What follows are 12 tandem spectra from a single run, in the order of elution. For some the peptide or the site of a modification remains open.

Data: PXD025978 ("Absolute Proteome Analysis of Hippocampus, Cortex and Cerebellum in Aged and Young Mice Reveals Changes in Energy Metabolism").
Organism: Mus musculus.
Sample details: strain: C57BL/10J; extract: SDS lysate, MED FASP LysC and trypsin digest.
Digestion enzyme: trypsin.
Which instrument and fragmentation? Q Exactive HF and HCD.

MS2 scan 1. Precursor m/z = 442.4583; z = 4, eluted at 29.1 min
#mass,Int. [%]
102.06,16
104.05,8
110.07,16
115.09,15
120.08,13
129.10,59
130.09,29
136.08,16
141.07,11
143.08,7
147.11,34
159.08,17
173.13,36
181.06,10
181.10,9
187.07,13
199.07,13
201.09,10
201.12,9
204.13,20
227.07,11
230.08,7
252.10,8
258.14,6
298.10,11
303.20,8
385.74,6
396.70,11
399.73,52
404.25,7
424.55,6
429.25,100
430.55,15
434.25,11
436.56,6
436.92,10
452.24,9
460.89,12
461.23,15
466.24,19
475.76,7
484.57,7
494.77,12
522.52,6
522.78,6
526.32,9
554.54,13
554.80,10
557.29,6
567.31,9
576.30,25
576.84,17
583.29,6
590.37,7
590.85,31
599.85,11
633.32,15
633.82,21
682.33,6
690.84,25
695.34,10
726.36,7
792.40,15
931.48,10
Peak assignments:
| m/z | ion |
|---|---|
| 147.11 | y1 +K |
| 204.13 | y2 +G |
| 303.20 | y3 +V |
| 404.25 | y4 +T |
| 567.31 | y5 +Y |
| 494.77 | y9++ |
| 576.30 | y10++ +Y |
| 633.32 | y11++ +N |
| 690.84 | y12++ +N[+0.9840] |
| 460.89 | y12+++ |
| 726.36 | y13++ +A |
| 484.57 | y13+++ |
| 129.10 | y1-H2O |
| 130.09 | y1-NH3 |
| 227.07 | b2-H2O |
| 298.10 | b3-H2O |
| 102.06 | a1 |
| 258.14 | TVG internal |
| 110.07 | imm H |
| 136.08 | imm Y |
| 461.23 | y12+++ isotope |
Best match: EDAAN[+0.9840]NYARGHYTVGK
Estimated confidence: uncertain
Could also be: EDAANN[+0.9840]YARGHYTVGK (uncertain)

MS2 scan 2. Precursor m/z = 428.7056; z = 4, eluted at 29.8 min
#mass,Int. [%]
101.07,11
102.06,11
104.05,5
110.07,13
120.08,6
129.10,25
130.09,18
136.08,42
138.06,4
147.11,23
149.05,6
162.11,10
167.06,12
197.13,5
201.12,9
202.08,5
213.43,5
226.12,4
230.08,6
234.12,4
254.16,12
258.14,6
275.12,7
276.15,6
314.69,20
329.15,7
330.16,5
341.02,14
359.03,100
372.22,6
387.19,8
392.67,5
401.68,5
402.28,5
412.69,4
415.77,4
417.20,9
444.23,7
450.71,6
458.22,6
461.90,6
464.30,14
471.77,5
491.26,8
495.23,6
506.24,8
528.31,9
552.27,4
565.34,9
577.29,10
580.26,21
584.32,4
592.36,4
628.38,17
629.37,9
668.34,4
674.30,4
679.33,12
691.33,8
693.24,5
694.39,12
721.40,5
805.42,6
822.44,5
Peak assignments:
| m/z | ion |
|---|---|
| 147.11 | y1 +K |
| 276.15 | y2 +E |
| 506.24 | y4 +TE |
| 577.29 | y5 +A |
| 691.33 | y6 +N |
| 275.12 | b2 +HH |
| 417.20 | b4 +AA |
| 580.26 | b5 +Y |
| 679.33 | b6 +V |
| 129.10 | y1-H2O |
| 130.09 | y1-NH3 |
| 258.14 | y2-H2O |
| 387.19 | y3-H2O |
| 674.30 | y6-NH3 |
| 552.27 | a5 |
| 102.06 | imm E |
| 110.07 | imm H |
| 136.08 | imm Y |
Best match: HHAAYVNN[+0.9840]LNATEEK
Estimated confidence: uncertain
Could also be: HHAAYVN[+0.9840]NLNATEEK (uncertain)

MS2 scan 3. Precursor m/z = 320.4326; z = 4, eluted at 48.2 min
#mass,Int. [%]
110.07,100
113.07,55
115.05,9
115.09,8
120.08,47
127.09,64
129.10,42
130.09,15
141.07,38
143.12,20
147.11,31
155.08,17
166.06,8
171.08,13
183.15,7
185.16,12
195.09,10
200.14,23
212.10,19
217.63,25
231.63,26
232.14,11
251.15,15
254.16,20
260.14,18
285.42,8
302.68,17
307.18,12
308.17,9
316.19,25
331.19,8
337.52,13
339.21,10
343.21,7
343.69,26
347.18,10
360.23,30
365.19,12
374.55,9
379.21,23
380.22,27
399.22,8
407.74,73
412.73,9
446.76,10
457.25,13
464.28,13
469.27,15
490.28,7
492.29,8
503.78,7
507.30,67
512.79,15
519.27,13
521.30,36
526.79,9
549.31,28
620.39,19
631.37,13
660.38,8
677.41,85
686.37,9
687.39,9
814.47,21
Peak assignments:
| m/z | ion |
|---|---|
| 147.11 | y1 +K |
| 360.23 | y3 +GR |
| 507.30 | y4 +F |
| 254.16 | y4++ |
| 620.39 | y5 +L |
| 677.41 | y6 +G |
| 339.21 | y6++ |
| 814.47 | y7 +H |
| 407.74 | y7++ |
| 464.28 | y8++ +L |
| 521.30 | y9++ +N |
| 380.22 | y10+++ +P |
| 285.42 | y10++++ |
| 141.07 | b2 +T[-18.0106]G |
| 129.10 | y1-H2O |
| 130.09 | y1-NH3 |
| 343.21 | y3-NH3 |
| 490.28 | y4-NH3 |
| 660.38 | y6-NH3 |
| 512.79 | y9-NH3++ |
| 113.07 | a2 |
| 127.09 | GP-CO internal |
| 155.08 | GP internal |
| 195.09 | HG internal |
| 212.10 | PN internal |
| 251.15 | LH internal |
| 308.17 | LHG internal |
| 365.19 | NLH internal |
| 519.27 | PNLHG internal |
| 110.07 | imm H |
| 120.08 | imm F |
Best match: T[-18.0106]GPNLHGLFGRK
Estimated confidence: probable

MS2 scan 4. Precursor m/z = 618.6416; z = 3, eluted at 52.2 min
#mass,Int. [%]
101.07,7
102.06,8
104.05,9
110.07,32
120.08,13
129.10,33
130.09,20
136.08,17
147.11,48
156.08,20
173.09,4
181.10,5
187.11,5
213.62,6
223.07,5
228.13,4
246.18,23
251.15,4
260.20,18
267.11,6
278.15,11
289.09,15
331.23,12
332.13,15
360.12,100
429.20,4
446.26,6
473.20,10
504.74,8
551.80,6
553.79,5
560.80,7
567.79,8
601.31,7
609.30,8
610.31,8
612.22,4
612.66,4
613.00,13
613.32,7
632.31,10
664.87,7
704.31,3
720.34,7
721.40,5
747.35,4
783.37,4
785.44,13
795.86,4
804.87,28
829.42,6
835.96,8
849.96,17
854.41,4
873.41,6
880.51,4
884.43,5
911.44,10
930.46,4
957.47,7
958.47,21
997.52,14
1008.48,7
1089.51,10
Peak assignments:
| m/z | ion |
|---|---|
| 147.11 | y1 +K |
| 246.18 | y2 +V |
| 720.34 | y6 |
| 429.20 | y7++ +H |
| 783.37 | b7 |
| 884.43 | b8 +T |
| 997.52 | b9 +L |
| 567.79 | b10++ +H |
| 632.31 | b11++ +E |
| 747.35 | b13++ +TE |
| 804.87 | b14++ +D |
| 854.41 | b15++ +V |
| 129.10 | y1-H2O |
| 130.09 | y1-NH3 |
| 795.86 | b14-H2O++ |
| 102.06 | imm E |
| 104.05 | imm M |
| 110.07 | imm H |
Best match: LGLMRD[-18.0106]DTLHETEDVK
Estimated confidence: uncertain
Could also be: LGLMRDD[-18.0106]TLHETEDVK (uncertain); LGLMRDDT[-18.0106]LHETEDVK (outside chance)

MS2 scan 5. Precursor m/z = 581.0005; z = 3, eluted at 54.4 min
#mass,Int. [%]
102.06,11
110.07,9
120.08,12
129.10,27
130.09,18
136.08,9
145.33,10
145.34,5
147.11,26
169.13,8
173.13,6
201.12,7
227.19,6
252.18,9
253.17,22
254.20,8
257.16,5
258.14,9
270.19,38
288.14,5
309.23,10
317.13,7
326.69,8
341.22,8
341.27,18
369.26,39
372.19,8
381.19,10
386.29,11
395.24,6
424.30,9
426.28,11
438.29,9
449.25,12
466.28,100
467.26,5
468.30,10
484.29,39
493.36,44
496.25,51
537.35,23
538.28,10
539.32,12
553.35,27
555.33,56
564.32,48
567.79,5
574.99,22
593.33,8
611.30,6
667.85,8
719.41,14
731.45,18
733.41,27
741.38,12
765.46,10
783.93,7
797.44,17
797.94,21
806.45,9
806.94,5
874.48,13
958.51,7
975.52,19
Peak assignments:
| m/z | ion |
|---|---|
| 147.11 | y1 +K |
| 874.48 | y7 |
| 975.52 | y8 +T |
| 593.33 | y10++ +PL |
| 426.28 | b4 |
| 555.33 | b5 +E |
| 326.69 | b6++ +P |
| 765.46 | b7 +L |
| 733.41 | b13++ |
| 797.44 | b14++ +Q |
| 129.10 | y1-H2O |
| 130.09 | y1-NH3 |
| 257.16 | y2-H2O |
| 258.14 | y2-NH3 |
| 783.93 | y14-NH3++ |
| 574.99 | precursor-NH3+++ |
| 102.06 | imm E |
| 797.94 | b14++ isotope |
Best match: RGVLEPLTSLRNEQK selected as M+1
Estimated confidence: secure

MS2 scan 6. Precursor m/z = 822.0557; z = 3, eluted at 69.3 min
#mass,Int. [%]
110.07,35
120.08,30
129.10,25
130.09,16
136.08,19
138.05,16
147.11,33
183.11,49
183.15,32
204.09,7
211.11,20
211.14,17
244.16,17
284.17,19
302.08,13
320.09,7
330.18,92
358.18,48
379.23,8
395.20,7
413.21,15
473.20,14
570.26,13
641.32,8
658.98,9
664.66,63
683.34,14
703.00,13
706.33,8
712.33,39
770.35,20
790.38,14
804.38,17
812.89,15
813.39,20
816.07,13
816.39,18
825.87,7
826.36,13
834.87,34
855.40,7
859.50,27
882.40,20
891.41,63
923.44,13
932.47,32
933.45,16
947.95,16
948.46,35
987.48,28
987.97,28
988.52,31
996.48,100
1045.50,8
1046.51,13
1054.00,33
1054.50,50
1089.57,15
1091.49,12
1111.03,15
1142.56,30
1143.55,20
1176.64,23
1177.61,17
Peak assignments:
| m/z | ion |
|---|---|
| 147.11 | y1 +K |
| 284.17 | y2 +H |
| 413.21 | y3 +E |
| 712.33 | y6 +PSD |
| 770.35 | y13++ |
| 834.87 | y14++ +E |
| 891.41 | y15++ +I |
| 947.95 | y16++ +I |
| 996.48 | y17++ +P |
| 1054.00 | y18++ +D |
| 703.00 | y18+++ |
| 211.11 | b2 +D[-18.0106]L |
| 358.18 | b3 +F |
| 473.20 | b4 +D |
| 570.26 | b5 +P |
| 683.34 | b6 +I |
| 1054.50 | b9 +IEE |
| 812.89 | b14++ |
| 129.10 | y1-H2O |
| 130.09 | y1-NH3 |
| 395.20 | y3-H2O |
| 825.87 | y14-H2O++ |
| 826.36 | y14-NH3++ |
| 882.40 | y15-H2O++ |
| 987.48 | y17-H2O++ |
| 987.97 | y17-NH3++ |
| 1045.50 | y18-NH3++ |
| 804.38 | b14-NH3++ |
| 183.11 | a2 |
| 330.18 | a3 |
| 816.39 | precursor-NH3+++ |
| 183.15 | PI-CO internal |
| 211.14 | PI internal |
| 110.07 | imm H |
| 120.08 | imm F |
| 136.08 | imm Y |
| 813.39 | b14++ isotope |
Best match: D[-18.0106]LFDPIIEERHGGYQPSDEHK
Estimated confidence: probable

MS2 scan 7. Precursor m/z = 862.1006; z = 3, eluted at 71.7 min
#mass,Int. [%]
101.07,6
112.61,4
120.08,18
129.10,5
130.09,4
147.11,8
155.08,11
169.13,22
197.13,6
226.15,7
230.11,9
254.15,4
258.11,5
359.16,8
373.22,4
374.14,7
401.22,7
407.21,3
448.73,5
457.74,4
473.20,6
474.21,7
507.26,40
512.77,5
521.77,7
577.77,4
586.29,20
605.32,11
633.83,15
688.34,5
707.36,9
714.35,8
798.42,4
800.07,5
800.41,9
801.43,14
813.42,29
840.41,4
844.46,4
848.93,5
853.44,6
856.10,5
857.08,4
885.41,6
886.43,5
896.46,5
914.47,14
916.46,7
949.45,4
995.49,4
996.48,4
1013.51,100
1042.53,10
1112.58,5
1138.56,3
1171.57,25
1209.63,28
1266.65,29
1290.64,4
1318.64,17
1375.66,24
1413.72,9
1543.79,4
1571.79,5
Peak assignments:
| m/z | ion |
|---|---|
| 147.11 | y1 +K |
| 801.43 | y6 |
| 401.22 | y6++ |
| 916.46 | y7 +D |
| 1013.51 | y8 +P |
| 507.26 | y8++ |
| 1112.58 | y9 +V |
| 1209.63 | y10 +P |
| 605.32 | y10++ |
| 1266.65 | y11 +G |
| 633.83 | y11++ |
| 1413.72 | y12 +F |
| 707.36 | y12++ |
| 800.07 | y21+++ |
| 714.35 | b7 |
| 813.42 | b8 +V |
| 407.21 | b8++ |
| 914.47 | b9 +T |
| 457.74 | b9++ |
| 1042.53 | b10 +Q |
| 521.77 | b10++ |
| 1171.57 | b11 +E |
| 586.29 | b11++ |
| 1318.64 | b12 +F |
| 1375.66 | b13 +G |
| 688.34 | b13++ |
| 1571.79 | b15 +PV |
| 129.10 | y1-H2O |
| 130.09 | y1-NH3 |
| 995.49 | y8-H2O |
| 996.48 | y8-NH3 |
| 896.46 | b9-H2O |
| 448.73 | b9-H2O++ |
| 512.77 | b10-H2O++ |
| 577.77 | b11-NH3++ |
| 1290.64 | a12 |
| 1543.79 | a15 |
| 856.10 | precursor-H2O+++ |
| 155.08 | GP internal |
| 169.13 | PV-CO internal |
| 197.13 | PV internal |
| 230.11 | TQ internal |
| 254.15 | GPV internal |
| 258.11 | QE internal |
| 359.16 | TQE internal |
| 101.07 | imm Q |
| 120.08 | imm F |
| 800.41 | y21+++ isotope |
Best match: AN[+0.9840]SVRNAVTQEFGPVPDTARYYK
Estimated confidence: uncertain
Could also be: ANSVRN[+0.9840]AVTQEFGPVPDTARYYK (outside chance)

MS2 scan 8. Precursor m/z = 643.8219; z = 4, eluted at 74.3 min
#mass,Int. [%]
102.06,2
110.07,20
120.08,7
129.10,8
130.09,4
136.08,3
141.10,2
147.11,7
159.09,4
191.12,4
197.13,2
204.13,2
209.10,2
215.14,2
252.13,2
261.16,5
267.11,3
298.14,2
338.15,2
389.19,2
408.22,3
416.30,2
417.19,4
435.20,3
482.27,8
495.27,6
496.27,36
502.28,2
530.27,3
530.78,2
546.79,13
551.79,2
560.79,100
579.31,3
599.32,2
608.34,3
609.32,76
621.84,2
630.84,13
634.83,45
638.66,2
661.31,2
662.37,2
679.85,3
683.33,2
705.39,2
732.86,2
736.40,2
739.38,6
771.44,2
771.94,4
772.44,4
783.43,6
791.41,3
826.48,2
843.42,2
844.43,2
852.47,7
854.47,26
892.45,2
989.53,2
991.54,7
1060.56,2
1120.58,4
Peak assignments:
| m/z | ion |
|---|---|
| 147.11 | y1 +K |
| 416.30 | y3 +IR |
| 662.37 | y5 +MD |
| 791.41 | y6 +E |
| 892.45 | y7 +T |
| 683.33 | b12++ |
| 732.86 | b13++ +V |
| 129.10 | y1-H2O |
| 130.09 | y1-NH3 |
| 191.12 | a2 |
| 102.06 | imm E |
| 110.07 | imm H |
| 120.08 | imm F |
| 159.09 | imm W |
Best match: AFWDVHRPVPGCVNTTEMDIRK selected as M+1
Estimated confidence: probable

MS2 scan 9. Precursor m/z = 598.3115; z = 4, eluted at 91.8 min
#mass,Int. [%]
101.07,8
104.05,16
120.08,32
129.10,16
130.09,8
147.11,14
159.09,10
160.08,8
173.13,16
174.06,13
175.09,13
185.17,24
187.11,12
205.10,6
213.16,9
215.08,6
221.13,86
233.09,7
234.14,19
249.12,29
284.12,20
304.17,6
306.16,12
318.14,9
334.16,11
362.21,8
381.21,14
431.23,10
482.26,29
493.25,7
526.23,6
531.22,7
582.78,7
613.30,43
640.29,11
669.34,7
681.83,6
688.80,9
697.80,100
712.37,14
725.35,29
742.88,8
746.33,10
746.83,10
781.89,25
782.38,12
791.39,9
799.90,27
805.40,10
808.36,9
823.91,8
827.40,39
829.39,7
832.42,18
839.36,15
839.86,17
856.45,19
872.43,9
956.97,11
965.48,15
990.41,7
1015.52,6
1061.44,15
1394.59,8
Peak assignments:
| m/z | ion |
|---|---|
| 147.11 | y1 +K |
| 493.25 | y4 +SMQ |
| 742.88 | y12++ |
| 799.90 | y13++ +N |
| 856.45 | y14++ +I |
| 965.48 | y15++ +W[+31.9898] |
| 249.12 | b2 +TF |
| 362.21 | b3 +L |
| 129.10 | y1-H2O |
| 130.09 | y1-NH3 |
| 791.39 | y13-NH3++ |
| 956.97 | y15-NH3++ |
| 221.13 | a2 |
| 431.23 | LVW[+31.9898] internal |
| 101.07 | imm Q |
| 104.05 | imm M |
| 120.08 | imm F |
| 159.09 | imm W |
Best match: TFLVW[+31.9898]INEEDHLRVISMQK
Estimated confidence: uncertain

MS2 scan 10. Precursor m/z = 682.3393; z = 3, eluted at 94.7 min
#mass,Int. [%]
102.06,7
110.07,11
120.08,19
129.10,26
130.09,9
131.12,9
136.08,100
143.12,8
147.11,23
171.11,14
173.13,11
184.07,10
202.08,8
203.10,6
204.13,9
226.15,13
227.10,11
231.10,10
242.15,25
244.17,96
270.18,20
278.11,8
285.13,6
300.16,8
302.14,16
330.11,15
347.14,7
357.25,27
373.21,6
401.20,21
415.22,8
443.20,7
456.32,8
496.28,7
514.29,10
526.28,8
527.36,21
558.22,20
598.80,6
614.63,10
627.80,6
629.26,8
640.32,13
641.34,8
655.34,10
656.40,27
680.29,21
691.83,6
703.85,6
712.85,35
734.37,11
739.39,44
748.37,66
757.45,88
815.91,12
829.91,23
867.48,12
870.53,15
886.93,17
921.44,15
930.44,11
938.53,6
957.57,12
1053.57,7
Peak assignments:
| m/z | ion |
|---|---|
| 147.11 | y1 +K |
| 204.13 | y2 +G |
| 680.29 | y12++ |
| 171.11 | b2 +GL |
| 270.18 | b3 +V |
| 921.44 | b17++ |
| 129.10 | y1-H2O |
| 130.09 | y1-NH3 |
| 302.14 | y3-NH3 |
| 143.12 | a2 |
| 102.06 | imm E |
| 110.07 | imm H |
| 120.08 | imm F |
Best match: GLVVLGFPCNQFGHQEN[+0.9840]GK
Estimated confidence: uncertain

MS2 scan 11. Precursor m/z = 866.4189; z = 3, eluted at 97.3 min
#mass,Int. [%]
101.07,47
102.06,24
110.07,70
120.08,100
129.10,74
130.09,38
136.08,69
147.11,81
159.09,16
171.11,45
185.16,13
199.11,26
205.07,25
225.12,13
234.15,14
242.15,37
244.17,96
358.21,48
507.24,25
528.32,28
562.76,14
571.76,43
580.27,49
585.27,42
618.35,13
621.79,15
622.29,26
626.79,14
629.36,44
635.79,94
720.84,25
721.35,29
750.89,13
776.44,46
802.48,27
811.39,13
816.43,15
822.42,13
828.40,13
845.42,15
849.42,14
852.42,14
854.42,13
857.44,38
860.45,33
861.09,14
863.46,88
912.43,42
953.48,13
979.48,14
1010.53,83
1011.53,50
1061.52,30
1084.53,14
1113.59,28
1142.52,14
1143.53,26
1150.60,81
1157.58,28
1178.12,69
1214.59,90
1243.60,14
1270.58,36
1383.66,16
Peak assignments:
| m/z | ion |
|---|---|
| 147.11 | y1 +K |
| 244.17 | y2 +P |
| 358.21 | y3 +N |
| 528.32 | y5 +GL |
| 629.36 | y6 +T |
| 776.44 | y7 +F |
| 863.46 | y8 +S |
| 1010.53 | y9 +F |
| 1157.58 | y10 +M[+15.9949] |
| 1214.59 | y11 +G |
| 199.11 | b2 +TP |
| 912.43 | b8 |
| 507.24 | b9++ +T |
| 1142.52 | b10 +E |
| 571.76 | b10++ |
| 1270.58 | b11 +Q |
| 635.79 | b11++ |
| 1383.66 | b12 +I |
| 720.84 | b13++ +G |
| 129.10 | y1-H2O |
| 130.09 | y1-NH3 |
| 1150.60 | y11-CH4SO |
| 562.76 | b10-H2O++ |
| 626.79 | b11-H2O++ |
| 171.11 | a2 |
| 205.07 | GM[+15.9949] internal |
| 242.15 | QI internal |
| 101.07 | imm Q |
| 102.06 | imm E |
| 110.07 | imm H |
| 120.08 | imm F |
| 159.09 | imm W |
| 721.35 | b13++ isotope |
Best match: TPGTW[+31.9898]SHITEQIGM[+15.9949]FSFTGLNPK
Estimated confidence: favoured

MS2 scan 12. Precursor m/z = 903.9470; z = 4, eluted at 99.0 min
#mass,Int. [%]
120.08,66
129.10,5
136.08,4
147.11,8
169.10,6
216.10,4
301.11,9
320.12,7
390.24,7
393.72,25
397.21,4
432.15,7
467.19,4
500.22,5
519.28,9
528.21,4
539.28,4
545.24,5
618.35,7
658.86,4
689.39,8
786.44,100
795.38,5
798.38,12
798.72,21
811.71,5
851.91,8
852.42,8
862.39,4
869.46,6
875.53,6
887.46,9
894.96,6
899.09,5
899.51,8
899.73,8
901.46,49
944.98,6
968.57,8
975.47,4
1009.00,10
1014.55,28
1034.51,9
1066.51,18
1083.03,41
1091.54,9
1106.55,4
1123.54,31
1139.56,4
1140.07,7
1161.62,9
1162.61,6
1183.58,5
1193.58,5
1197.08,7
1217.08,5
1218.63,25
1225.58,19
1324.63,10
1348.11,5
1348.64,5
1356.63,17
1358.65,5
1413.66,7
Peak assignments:
| m/z | ion |
|---|---|
| 147.11 | y1 +K |
| 390.24 | y4 +AAT |
| 519.28 | y5 +E |
| 618.35 | y6 +V |
| 689.39 | y7 +A |
| 786.44 | y8 +P |
| 393.72 | y8++ |
| 1014.55 | y10 +DL |
| 1161.62 | y11 +F |
| 1218.63 | y12 +G |
| 862.39 | b7 |
| 975.47 | b8 +L |
| 795.38 | b13++ |
| 901.46 | b15++ +LV |
| 944.98 | b16++ +S |
| 1009.00 | b17++ +Q |
| 1066.51 | b18++ +D |
| 1123.54 | b19++ +N |
| 1197.08 | b20++ +F |
| 798.38 | b20+++ |
| 1225.58 | b21++ +G |
| 1356.63 | b23++ +FD |
| 129.10 | y1-H2O |
| 1217.08 | b21-NH3++ |
| 1348.11 | b23-NH3++ |
| 169.10 | PA internal |
| 216.10 | SQ internal |
| 320.12 | GFD internal |
| 397.21 | DLPA internal |
| 467.19 | FGFD internal |
| 539.28 | PAVEAA internal |
| 120.08 | imm F |
| 798.72 | b20+++ isotope |
Best match: AAM[+15.9949]RETWLSENQRLVSQDNFGFDLPAVEAATK selected as M+2
Estimated confidence: favoured
Could also be: AAMRETW[+15.9949]LSENQRLVSQDNFGFDLPAVEAATK selected as M+2 (outside chance)